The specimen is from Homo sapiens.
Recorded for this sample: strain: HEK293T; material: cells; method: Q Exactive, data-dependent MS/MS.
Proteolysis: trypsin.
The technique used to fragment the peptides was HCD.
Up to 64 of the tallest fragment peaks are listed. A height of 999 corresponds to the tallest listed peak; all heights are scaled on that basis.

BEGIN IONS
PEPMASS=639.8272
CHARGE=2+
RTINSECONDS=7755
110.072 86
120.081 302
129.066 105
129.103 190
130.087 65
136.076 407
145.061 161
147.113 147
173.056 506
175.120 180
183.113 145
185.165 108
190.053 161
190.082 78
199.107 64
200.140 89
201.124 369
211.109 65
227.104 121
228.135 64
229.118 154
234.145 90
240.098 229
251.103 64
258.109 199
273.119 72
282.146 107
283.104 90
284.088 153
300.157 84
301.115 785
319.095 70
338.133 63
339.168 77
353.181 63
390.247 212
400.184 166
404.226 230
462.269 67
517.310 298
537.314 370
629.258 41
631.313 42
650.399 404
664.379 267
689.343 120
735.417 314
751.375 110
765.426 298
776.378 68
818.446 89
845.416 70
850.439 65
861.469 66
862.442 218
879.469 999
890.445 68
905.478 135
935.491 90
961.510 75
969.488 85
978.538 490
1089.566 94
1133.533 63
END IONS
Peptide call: (carb)-EQVNDLFSRK
Confidence: 0.99
Elemental formula: C54H87N17O19
Mass error: +2.7 ppm
Observed mass: 1277.640 Da
Residues whose order the peaks leave open: S8-R9
Fragment ions: 120.081: imm F, 129.103: y1-H2O, 130.087: y1-NH3, 145.061: a1, 147.113: y1, 173.056: b1, 200.140: QV-CO internal, 201.124: DL-CO internal, 228.135: QV internal, 229.118: DL internal, 273.119: a2, 283.104: b2-H2O, 284.088: b2-NH3, 301.115: b2, 390.247: y3, 400.184: b3, 537.314: y4, 629.258: b5, 631.313: p-NH3^2+, 650.399: y5, 765.426: y6, 862.442: y7-NH3, 879.469: y7, 961.510: y8-NH3, 978.538: y8, 1089.566: y9-NH3